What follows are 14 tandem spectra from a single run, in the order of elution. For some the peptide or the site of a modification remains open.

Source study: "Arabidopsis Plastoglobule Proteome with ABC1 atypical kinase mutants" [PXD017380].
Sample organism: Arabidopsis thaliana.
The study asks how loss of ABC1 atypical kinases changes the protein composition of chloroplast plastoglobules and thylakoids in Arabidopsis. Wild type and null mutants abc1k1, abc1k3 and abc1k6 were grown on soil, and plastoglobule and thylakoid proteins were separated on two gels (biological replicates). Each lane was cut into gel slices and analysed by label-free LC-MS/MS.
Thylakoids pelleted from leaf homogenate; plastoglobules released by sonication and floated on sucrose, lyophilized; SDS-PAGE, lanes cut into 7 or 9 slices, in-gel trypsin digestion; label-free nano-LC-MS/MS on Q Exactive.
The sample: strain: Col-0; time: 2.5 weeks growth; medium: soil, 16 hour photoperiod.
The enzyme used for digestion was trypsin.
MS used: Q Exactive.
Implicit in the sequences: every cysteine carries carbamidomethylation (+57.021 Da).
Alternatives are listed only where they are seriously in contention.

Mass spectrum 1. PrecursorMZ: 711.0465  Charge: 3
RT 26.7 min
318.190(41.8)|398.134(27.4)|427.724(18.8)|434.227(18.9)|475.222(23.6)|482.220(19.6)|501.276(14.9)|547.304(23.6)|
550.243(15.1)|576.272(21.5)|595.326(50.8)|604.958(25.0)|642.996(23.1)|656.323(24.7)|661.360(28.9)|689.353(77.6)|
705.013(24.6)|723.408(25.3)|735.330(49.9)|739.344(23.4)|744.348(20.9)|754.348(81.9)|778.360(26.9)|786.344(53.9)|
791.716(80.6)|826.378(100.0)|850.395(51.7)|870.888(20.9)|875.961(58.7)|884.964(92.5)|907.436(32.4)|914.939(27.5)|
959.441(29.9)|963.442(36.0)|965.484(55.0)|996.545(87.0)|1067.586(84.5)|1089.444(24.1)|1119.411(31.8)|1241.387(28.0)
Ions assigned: 475.222 is int. PYVD; 595.326 is y5; 723.408 is y6; 875.961 is y16-18^2; 884.964 is y16^2; 965.484 is b8; 996.545 is y9; 1067.586 is y10
Proposed sequence: FSKPYVDQVATATKPHVDK, probability 90%
Mods: none

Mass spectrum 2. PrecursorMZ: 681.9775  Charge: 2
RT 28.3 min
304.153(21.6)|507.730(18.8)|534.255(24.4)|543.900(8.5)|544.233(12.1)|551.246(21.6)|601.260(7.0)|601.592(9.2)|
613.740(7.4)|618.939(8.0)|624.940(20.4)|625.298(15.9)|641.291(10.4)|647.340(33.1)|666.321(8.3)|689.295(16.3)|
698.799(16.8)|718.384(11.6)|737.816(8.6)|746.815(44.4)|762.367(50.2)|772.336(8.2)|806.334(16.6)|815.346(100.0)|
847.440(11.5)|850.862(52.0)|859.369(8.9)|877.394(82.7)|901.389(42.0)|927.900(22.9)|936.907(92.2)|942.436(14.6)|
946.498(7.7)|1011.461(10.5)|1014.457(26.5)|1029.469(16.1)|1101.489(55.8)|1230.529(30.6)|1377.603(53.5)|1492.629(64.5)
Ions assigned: nothing assigned
Proposed sequence: not identified

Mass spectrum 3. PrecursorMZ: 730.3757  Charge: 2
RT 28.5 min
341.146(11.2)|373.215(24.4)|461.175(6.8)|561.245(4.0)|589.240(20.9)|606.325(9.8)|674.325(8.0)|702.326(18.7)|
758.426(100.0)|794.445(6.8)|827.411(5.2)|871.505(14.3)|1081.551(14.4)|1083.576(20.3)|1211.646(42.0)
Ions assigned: 341.146 is int. PDQ; 561.245 is a5; 589.240 is b5; 606.325 is y11^2; 702.326 is b6; 758.426 is y7; 871.505 is y8; 1211.646 is y11
Proposed sequence: [-17.0265]-QHPDQIPSSQIAR, probability 90%
Mods: cyclisation to pyroglutamate on the N-terminus

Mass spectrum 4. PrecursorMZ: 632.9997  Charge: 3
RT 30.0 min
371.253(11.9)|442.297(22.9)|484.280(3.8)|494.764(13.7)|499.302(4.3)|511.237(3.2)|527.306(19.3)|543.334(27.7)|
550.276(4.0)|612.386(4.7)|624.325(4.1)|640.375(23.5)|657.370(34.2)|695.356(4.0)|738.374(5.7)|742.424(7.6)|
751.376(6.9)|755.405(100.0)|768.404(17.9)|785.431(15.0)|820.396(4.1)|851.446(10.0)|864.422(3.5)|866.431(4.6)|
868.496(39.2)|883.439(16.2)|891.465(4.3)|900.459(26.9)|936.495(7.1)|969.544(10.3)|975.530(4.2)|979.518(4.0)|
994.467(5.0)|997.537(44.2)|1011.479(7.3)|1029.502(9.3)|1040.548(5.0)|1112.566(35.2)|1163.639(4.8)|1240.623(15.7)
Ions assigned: 543.334 is y5; 612.386 is a5; 640.375 is b5; 657.370 is y6; 755.405 is b6; 768.404 is y7-17; 785.431 is y7; 868.496 is b7; 883.439 is y8-17; 900.459 is y8; 969.544 is a8; 979.518 is b8-18; 997.537 is b8; 1029.502 is y9; 1112.566 is b9; 1240.623 is b10
Proposed sequence: LRQEIDLEDQNTAVPR, probability 90%
Mods: none

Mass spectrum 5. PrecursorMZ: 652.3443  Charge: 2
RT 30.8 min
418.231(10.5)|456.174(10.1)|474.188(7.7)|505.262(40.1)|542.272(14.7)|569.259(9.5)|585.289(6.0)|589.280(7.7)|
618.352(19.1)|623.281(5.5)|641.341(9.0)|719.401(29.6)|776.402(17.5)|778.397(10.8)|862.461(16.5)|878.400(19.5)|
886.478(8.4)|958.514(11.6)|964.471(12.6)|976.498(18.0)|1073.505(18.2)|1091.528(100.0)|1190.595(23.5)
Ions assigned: nothing assigned
Proposed sequence: none found

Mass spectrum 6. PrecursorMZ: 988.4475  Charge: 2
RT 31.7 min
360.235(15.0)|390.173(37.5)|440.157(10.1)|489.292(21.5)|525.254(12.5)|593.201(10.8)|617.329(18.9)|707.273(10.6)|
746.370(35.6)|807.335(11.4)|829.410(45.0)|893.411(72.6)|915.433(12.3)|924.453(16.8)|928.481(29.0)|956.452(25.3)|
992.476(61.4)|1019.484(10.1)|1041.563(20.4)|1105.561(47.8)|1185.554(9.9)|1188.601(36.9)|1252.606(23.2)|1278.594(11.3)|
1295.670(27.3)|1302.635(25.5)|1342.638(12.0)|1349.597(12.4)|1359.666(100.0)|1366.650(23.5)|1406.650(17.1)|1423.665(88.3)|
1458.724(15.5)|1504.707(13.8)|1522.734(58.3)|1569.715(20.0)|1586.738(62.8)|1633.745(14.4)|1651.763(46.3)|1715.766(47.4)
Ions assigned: nothing assigned
Proposed sequence: no confident match

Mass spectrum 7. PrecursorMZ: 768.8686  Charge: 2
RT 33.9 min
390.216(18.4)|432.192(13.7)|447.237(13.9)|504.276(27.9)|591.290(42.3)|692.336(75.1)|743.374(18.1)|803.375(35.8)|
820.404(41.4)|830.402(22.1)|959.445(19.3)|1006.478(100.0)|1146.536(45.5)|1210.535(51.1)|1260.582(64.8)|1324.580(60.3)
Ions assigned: 390.216 is y3; 432.192 is int. LNGM[+15.9949]; 447.237 is y4; 591.290 is y6; 692.336 is y7; 803.375 is y8-17; 820.404 is y8; 1006.478 is y9; 1146.536 is y11-64; 1210.535 is y11; 1260.582 is y12-64; 1324.580 is y12
Proposed sequence: VLNGM[+15.9949]WQTSGGWGK, probability 99%
Mods: oxidation on M5

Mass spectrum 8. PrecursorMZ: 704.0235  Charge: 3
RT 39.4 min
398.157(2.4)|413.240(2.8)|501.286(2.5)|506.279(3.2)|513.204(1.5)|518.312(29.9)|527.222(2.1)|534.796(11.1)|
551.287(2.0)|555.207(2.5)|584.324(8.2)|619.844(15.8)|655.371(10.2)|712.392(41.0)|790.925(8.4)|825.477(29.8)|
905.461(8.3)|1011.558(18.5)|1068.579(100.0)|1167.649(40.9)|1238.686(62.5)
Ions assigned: nothing assigned
Proposed sequence: unassigned

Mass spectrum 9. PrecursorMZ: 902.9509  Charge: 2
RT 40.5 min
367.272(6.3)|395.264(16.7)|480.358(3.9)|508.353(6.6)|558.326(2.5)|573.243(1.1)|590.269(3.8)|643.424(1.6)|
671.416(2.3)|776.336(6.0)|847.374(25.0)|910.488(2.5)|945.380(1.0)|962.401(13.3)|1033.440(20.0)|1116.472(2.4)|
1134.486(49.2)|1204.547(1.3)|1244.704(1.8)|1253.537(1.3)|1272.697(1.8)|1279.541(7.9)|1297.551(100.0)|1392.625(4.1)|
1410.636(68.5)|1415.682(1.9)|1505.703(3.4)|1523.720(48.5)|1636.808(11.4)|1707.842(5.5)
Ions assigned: nothing assigned
Proposed sequence: unidentified

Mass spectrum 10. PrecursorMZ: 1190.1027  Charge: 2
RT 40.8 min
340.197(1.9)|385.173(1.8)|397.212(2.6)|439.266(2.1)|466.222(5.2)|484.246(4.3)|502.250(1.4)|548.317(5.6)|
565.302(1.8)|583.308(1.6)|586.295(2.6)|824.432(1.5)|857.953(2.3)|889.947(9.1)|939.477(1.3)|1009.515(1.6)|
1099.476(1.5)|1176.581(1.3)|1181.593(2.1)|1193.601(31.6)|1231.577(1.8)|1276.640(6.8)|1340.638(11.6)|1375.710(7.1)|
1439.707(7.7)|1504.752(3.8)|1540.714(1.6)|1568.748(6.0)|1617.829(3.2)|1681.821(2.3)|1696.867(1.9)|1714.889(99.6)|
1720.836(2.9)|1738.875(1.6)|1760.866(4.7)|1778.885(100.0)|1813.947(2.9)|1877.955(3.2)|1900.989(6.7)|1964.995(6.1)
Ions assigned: 397.212 is b4-18; 484.246 is b5-18; 502.250 is b5; 548.317 is y4; 583.308 is b6-18; 586.295 is int. PLEVM[+15.9949]; 824.432 is y6; 857.953 is y15-64^2; 889.947 is y15^2; 939.477 is y16^2; 1009.515 is y8; 1176.581 is y10-17; 1181.593 is parent-17^2; 1193.601 is y10; 1276.640 is y11-64; 1340.638 is y11; 1375.710 is y12-64; 1439.707 is y12; 1504.752 is y13-64; 1568.748 is y13; 1617.829 is y14-64; 1681.821 is y14; 1714.889 is y15-64; 1760.866 is y15-18; 1778.885 is y15; 1813.947 is y16-64; 1877.955 is y16; 1900.989 is y17-64; 1964.995 is y17
Proposed sequence: VESVSVPLEVM[+15.9949]PSGQFEPLYR, probability 99%
Mods: oxidation on M11

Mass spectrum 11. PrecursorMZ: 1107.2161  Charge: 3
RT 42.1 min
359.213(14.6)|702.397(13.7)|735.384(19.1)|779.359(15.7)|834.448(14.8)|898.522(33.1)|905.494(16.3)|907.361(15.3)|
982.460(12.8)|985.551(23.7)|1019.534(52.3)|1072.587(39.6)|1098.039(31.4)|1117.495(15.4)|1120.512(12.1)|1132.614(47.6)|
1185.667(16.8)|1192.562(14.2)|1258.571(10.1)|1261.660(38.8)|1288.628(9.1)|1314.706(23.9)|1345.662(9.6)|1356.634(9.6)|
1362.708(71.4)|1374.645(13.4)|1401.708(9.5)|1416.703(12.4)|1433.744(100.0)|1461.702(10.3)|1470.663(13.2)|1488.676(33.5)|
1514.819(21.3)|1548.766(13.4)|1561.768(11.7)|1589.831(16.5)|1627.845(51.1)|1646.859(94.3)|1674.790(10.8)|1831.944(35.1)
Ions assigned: 702.397 is y6; 898.522 is y8; 985.551 is y9; 1072.587 is y10; 1185.667 is y11; 1258.571 is b12; 1314.706 is y12; 1345.662 is y25-17^2; 1470.663 is b14-18; 1488.676 is b14; 1514.819 is y14; 1831.944 is y17
Proposed sequence: AQQGEVAM[+15.9949]EANLTEPGYSLELSSPVPIGYPR, probability 90%
Mods: oxidation on M8
Further peaks fit a co-eluting peptide: SAEYM[+15.9949]THAPLGSLNSVGGVATEINAVNYVSPR/3 at m/z 1107.55, with 735.384 is y6; 834.448 is y7; 905.494 is y8; 907.361 is b8; 1019.534 is y9; 1117.495 is b10; 1132.614 is y10; 1261.660 is y11; 1362.708 is y12; 1374.645 is b13; 1433.744 is y13; 1589.831 is y15; 1646.859 is y16; 1674.790 is b16

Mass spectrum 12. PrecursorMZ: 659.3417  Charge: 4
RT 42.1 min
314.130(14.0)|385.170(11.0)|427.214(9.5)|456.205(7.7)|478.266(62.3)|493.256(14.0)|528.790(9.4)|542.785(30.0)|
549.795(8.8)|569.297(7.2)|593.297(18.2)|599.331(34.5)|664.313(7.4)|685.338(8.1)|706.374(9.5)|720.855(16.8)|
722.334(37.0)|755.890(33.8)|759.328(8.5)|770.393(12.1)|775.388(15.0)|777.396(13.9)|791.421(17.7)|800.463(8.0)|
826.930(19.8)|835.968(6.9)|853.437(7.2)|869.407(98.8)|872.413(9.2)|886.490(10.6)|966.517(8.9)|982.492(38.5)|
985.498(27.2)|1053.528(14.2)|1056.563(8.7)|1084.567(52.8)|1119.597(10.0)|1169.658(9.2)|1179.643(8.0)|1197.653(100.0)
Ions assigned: 385.170 is int. PTDA; 478.266 is y4; 493.256 is b8^2; 542.785 is b9^2; 569.297 is int. PTDAAL; 593.297 is y5; 599.331 is b10^2; 722.334 is y6; 755.890 is b13^2; 759.328 is b6; 791.421 is b14^2; 826.930 is b15^2; 869.407 is y7; 872.413 is b7; 982.492 is y8; 985.498 is b8; 1053.528 is y9; 1084.567 is b9; 1169.658 is a10; 1179.643 is b10-18; 1197.653 is b10
Proposed sequence: EKRDDDLLVLPTDAALFEDPSFK, probability 99%
Mods: none

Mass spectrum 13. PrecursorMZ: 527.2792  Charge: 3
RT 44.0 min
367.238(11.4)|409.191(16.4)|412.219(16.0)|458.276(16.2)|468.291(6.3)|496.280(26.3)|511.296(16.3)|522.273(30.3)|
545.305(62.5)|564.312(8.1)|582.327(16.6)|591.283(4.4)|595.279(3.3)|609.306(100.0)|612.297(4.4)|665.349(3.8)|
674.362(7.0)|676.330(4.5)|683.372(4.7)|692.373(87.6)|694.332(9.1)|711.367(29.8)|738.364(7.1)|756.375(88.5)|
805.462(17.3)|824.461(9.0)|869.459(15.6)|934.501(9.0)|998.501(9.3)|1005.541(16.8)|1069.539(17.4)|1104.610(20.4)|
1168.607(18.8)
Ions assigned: 367.238 is int. PVVA; 409.191 is y3; 412.219 is b4; 458.276 is y4-64; 496.280 is int. PVVAE; 522.273 is y4; 545.305 is y5-64; 564.312 is b6-18; 582.327 is b6; 609.306 is y5; 674.362 is y12-17^2; 683.372 is a7; 692.373 is y6-64; 711.367 is b7; 738.364 is y6-18; 756.375 is y6; 805.462 is y7-64; 824.461 is b8; 869.459 is y7; 934.501 is y8-64; 998.501 is y8; 1005.541 is y9-64; 1069.539 is y9; 1104.610 is y10-64; 1168.607 is y10
Proposed sequence: TNPVVAEIFSLM[+15.9949]SR, probability 99%
Mods: oxidation on M12 | Source protein: Magnesium-protoporphyrin IX monomethyl ester [oxidative] cyclase, chloroplastic (CRD1, Q9M591) | Protein's organism: Arabidopsis thaliana

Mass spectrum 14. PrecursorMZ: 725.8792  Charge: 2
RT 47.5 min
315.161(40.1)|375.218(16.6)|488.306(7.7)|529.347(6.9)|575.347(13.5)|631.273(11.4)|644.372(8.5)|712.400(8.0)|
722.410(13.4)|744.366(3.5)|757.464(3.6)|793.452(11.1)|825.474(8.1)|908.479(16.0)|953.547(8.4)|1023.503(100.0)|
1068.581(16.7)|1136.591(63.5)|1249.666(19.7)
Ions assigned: 315.161 is b3; 375.218 is y3; 488.306 is y4; 575.347 is y5; 722.410 is y6; 793.452 is y7; 908.479 is y8; 1023.503 is y9; 1136.591 is y10; 1249.666 is y11
Proposed sequence: SNLIDDAFSILDK, probability 99%
Mods: none | Source protein: Pentatricopeptide repeat-containing protein At3g06430, chloroplastic (EMB2750, Q9SQU6) | Protein's organism: Arabidopsis thaliana